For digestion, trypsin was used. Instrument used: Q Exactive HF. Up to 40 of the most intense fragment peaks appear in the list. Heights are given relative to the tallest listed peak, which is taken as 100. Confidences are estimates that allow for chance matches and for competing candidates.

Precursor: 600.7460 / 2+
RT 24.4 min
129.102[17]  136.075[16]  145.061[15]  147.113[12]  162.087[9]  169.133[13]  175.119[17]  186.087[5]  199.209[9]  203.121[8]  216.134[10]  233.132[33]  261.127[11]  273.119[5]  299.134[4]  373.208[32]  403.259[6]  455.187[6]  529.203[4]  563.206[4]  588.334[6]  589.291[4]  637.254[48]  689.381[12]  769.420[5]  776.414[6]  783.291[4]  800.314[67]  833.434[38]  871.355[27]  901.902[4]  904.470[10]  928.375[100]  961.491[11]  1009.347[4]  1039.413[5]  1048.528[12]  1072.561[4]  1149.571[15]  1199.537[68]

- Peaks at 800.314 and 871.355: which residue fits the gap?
  Taking the difference yields 71.041, in agreement with alanine (A), residue mass 71.037.

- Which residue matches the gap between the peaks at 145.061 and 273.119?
  Between the peaks lies a gap of 128.058, matching glutamine (Q), for which the residue mass is 128.059.

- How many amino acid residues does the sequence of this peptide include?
  It contains 11 residues.

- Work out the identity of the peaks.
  [(136.075, "immonium Y"), (145.061, "b2"), (175.119, "y1"), (186.087, "internal GQ"), (273.119, "b3"), (563.206, "y4-17"), (637.254, "y5"), (783.291, "y6-17"), (800.314, "y6"), (871.355, "y7"), (928.375, "y8"), (1009.347, "b10-17"), (1039.413, "y9-17")]

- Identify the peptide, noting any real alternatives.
  SGQGAYGNMC(+57.02)R
Assignment confidence: 0.99
Further peaks fit a co-eluting peptide: M(+15.99)LGM(+15.99)SVTSGAGSTSKPEK (3+), giving y1 147.113, b2 261.127, y3 373.208, y5 588.334, y6 689.381, y7 776.414, y8 833.434, y9 904.470, y10 961.491, y11 1048.528, y12 1149.571